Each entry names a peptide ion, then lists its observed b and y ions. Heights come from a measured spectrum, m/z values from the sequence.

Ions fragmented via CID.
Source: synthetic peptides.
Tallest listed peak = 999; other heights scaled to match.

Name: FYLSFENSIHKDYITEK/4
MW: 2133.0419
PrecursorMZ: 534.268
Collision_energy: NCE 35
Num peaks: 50
189.105 1 y3^2
276.155 2 y2
299.496 1 y7^3
311.139 99 b2
327.179 2 y5^2
345.182 1 y8^3
377.203 7 y3
382.877 2 y9^3
411.887 3 y10^3
424.223 18 b3
448.740 15 y7^2
449.902 23 y11^3
456.231 3 b11^3
490.287 9 y4
492.916 16 y12^3
494.574 12 b12^3
511.255 13 b4
517.269 31 y8^2
541.939 38 y13^3
570.949 209 y14^3
573.811 10 y9^2
586.623 10 b14^3
608.644 999 y15^3
617.327 22 y10^2
619.796 3 b10^2
620.305 3 b15^3
653.350 10 y5
658.324 7 b5
662.998 109 y16^3
663.319 109 b16^3
674.349 78 y11^2
738.870 67 y12^2
741.357 2 b12^2
768.377 5 y6
787.366 3 b6
812.404 136 y13^2
822.888 3 b13^2
855.920 105 y14^2
879.430 1 b14^2
896.472 2 y7
901.409 1 b7
912.462 2 y15^2
929.954 1 b15^2
988.441 2 b8
994.475 1 b16^2
1033.531 1 y8
1101.525 1 b9
1146.615 1 y9
1233.647 1 y10
1347.690 1 y11

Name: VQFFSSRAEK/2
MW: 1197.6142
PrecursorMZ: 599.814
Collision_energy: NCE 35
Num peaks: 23
228.134 281 b2
276.155 19 y2
339.182 4 y6^2
347.193 29 y3
375.203 145 b3
412.717 9 y7^2
426.722 4 b7^2
462.240 11 b8^2
486.251 405 y8^2
503.294 30 y4
522.271 20 b4
526.762 18 b9^2
550.280 241 y9^2
590.326 251 y5
609.303 3 b5
677.358 291 y6
696.335 26 b6
824.426 439 y7
852.436 46 b7
923.473 57 b8
971.495 999 y8
1052.516 225 b9
1099.553 10 y9

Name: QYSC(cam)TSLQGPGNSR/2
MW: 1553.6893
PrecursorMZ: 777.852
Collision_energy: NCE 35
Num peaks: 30
262.151 37 y2
292.129 37 b2
358.178 3 y7^2
376.194 17 y3
379.161 20 b3
433.215 12 y4
458.236 2 y9^2
508.760 1 y10^2
530.268 290 y5
539.192 12 b4
587.290 999 y6
588.775 241 y11^2
632.291 48 y12^2
640.240 21 b5
713.823 78 y13^2
715.348 420 y7
727.272 22 b6
828.432 165 y8
840.356 49 b7
915.464 209 y9
968.414 143 b8
1016.512 105 y10
1025.436 60 b9
1122.488 5 b10
1176.543 57 y11
1179.510 6 b11
1263.575 169 y12
1293.553 22 b12
1380.585 12 b13
1426.638 2 y13

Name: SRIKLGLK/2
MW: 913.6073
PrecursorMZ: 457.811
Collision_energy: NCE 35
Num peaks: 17
147.113 151 y1
243.163 17 b4^2
244.140 193 b2
260.197 70 y2
317.218 137 y3
328.216 109 b6^2
336.244 14 y6^2
357.224 140 b3
384.758 174 b7^2
414.295 27 y7^2
430.302 186 y4
485.319 202 b4
558.397 63 y5
598.404 208 b5
655.425 249 b6
671.481 217 y6
768.509 999 b7

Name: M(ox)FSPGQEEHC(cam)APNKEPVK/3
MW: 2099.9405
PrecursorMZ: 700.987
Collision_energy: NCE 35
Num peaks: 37
246.181 2 y2
295.111 113 b2
343.234 17 y3
382.143 62 b3
406.237 3 y7^2
441.756 4 y8^2
472.277 8 y4
479.196 2 b4
521.771 11 y9^2
530.214 6 b9^2
536.217 4 b5
590.301 17 y10^2
600.372 20 y5
610.229 5 b10^2
645.748 19 b11^2
654.822 14 y11^2
714.414 2 y6
719.343 16 y12^2
783.372 23 y13^2
793.319 7 b7
811.467 52 y7
811.883 52 y14^2
815.343 7 b14^2
860.410 999 y15^2
879.864 19 b15^2
882.504 8 y8
903.926 570 y16^2
922.361 4 b8
977.460 77 y17^2
977.925 77 b17^2
1042.535 5 y9
1059.420 1 b9
1179.594 2 y10
1219.451 1 b10
1290.488 3 b11
1308.636 1 y11
1622.759 1 y14